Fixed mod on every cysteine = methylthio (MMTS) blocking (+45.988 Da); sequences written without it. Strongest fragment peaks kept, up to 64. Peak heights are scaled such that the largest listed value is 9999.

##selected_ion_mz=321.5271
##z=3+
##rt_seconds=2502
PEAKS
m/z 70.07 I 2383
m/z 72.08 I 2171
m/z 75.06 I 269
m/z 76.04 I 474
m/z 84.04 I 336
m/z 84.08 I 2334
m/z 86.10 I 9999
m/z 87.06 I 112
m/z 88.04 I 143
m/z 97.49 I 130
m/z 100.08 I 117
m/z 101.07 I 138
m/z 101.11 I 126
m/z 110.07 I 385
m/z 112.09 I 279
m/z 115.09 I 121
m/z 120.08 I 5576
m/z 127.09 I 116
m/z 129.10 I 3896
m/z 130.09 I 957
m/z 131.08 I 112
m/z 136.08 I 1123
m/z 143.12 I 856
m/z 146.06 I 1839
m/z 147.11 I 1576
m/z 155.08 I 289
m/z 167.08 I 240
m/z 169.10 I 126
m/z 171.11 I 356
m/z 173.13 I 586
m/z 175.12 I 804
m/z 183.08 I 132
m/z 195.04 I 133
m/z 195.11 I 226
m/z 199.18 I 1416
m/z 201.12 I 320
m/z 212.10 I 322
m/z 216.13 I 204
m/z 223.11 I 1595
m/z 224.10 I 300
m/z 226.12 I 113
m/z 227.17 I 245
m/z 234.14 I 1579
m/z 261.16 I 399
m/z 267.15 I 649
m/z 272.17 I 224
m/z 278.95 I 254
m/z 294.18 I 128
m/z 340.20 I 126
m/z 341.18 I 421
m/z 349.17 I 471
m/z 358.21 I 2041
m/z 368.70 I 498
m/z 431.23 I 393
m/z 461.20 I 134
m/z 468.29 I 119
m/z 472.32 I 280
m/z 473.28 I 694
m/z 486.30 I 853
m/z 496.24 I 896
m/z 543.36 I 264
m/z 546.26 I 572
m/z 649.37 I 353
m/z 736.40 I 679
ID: LLSYKPNK (0.99)
PTMs: none | Calculated mass: 961.5597 Da | Precursor error: -0.2 ppm | Explained intensity: 57% | Species: Saccharomyces cerevisiae
Fragment annotation:
147.11 y1
261.16 y2
131.08 y2^2
358.21 y3
486.30 y4
649.37 y5
736.40 y6
368.70 y6^2
227.17 b2
129.10 y1-H2O
130.09 y1-NH3
340.20 y3-H2O
341.18 y3-NH3
468.29 y4-H2O
294.18 b5-H2O^2
199.18 a2
173.13 int LS-CO
201.12 int LS
212.10 int PN
70.07 Imm-P
84.08 Imm-K-NH3
86.10 Imm-L/I
87.06 Imm-N
101.11 Imm-K
136.08 Imm-Y

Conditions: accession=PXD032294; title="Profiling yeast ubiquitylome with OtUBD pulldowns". Sample species: Saccharomyces cerevisiae. Sample conditions: material: whole cell lysate, affinity pulldown eluate; medium: YPD; time: mid-exponential phase. The proteins underwent trypsin digestion. Mass spectrometer used: Q Exactive.